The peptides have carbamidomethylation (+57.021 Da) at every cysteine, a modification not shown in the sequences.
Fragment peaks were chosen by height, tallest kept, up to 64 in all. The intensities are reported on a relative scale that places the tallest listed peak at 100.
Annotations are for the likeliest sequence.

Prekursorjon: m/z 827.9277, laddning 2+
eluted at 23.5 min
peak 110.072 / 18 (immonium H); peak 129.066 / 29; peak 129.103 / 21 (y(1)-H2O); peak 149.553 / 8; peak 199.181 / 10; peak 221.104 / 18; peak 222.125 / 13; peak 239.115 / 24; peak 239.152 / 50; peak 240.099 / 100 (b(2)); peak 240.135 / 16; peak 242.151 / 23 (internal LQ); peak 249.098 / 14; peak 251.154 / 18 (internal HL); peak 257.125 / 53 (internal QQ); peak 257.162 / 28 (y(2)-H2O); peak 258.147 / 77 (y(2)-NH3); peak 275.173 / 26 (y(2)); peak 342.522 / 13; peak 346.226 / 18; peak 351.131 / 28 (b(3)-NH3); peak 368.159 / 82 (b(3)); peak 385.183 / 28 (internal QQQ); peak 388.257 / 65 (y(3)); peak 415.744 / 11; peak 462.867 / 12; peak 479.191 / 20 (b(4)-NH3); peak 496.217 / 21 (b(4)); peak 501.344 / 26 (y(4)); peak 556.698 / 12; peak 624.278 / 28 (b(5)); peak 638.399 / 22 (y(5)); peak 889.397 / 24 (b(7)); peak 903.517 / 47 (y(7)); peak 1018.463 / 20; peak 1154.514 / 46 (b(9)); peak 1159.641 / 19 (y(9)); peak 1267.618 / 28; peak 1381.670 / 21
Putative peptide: (pyro)-QQQQQQHQHLLQK
Match confidence: confident
Formula: C70H111N25O22
Calculated monoisotopic mass: 1653.8336 Da
Intensity explained: 72%
Bond coverage: 10 of 12
Residues whose order the peaks leave open: Q1-Q2, Q12-K13

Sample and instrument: The sample material stems from Homo sapiens. The proteins had been digested by trypsin. For these spectra the fragmentation method was HCD.